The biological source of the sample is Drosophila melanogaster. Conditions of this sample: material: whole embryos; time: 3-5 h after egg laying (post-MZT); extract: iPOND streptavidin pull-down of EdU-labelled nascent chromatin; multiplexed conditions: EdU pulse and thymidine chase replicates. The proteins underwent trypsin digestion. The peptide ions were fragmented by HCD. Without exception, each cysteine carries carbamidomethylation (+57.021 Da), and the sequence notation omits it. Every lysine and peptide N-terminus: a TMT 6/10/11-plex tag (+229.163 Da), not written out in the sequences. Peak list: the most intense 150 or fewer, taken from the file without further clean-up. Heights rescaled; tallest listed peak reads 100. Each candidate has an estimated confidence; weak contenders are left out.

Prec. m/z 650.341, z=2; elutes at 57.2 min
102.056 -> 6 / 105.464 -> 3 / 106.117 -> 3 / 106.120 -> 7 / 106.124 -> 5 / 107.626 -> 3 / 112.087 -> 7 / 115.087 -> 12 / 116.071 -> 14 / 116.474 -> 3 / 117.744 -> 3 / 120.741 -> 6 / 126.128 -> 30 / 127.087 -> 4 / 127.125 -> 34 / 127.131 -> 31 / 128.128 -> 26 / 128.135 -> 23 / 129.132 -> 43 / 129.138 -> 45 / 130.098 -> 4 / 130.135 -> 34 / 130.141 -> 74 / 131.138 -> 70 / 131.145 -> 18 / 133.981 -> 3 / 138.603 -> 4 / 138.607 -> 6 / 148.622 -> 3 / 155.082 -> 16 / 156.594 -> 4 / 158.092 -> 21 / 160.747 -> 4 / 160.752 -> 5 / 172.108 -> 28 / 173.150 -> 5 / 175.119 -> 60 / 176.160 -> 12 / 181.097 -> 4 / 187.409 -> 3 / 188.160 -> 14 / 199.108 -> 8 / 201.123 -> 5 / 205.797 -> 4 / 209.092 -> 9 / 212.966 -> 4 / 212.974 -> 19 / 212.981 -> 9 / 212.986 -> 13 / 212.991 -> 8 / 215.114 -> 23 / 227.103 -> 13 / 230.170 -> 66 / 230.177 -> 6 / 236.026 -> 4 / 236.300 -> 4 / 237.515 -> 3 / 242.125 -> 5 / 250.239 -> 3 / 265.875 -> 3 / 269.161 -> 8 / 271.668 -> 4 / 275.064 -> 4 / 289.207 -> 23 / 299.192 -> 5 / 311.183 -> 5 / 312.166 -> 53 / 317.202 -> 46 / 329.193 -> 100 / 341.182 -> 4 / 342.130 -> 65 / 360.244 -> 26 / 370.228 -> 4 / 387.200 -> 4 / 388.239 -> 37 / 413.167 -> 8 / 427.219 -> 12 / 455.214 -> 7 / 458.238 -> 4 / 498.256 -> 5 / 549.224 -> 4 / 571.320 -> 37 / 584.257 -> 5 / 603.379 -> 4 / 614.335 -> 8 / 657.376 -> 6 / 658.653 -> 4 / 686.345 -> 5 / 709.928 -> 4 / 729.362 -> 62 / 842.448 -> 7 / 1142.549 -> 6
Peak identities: [(175.119, "y1"), (329.193, "y3"), (458.238, "y4"), (571.320, "y5"), (686.345, "y6"), (317.202, "b1"), (388.239, "b2"), (614.335, "b4"), (729.362, "b5"), (842.448, "b6"), (158.092, "y1-NH3"), (215.114, "y2-NH3"), (311.183, "y3-H2O"), (312.166, "y3-NH3"), (370.228, "b2-H2O"), (289.207, "a1"), (360.244, "a2"), (127.087, "PG-CO internal"), (155.082, "PG internal"), (199.108, "PE-CO internal"), (209.092, "PE-H2O internal"), (227.103, "PE internal"), (342.130, "PED internal"), (413.167, "APED internal"), (455.214, "PEDI internal"), (584.257, "PEDIE internal"), (102.056, "immonium E"), (112.087, "immonium R-NH3"), (230.170, "whole tag"), (126.128, "reporter ion"), (127.125, "reporter ion"), (127.131, "reporter ion"), (128.128, "reporter ion"), (128.135, "reporter ion"), (129.132, "reporter ion"), (129.138, "reporter ion"), (130.135, "reporter ion"), (130.141, "reporter ion"), (131.138, "reporter ion"), (131.145, "reporter ion")]
Peptide matches:
1. SAPEDIEPGR (confidence 99%)
PTMs: only the fixed ones; Theoretical neutral mass: 1298.6669 Da; Protein's organism: Drosophila melanogaster; Residues the ladder does not order: P3-E4, P8-G9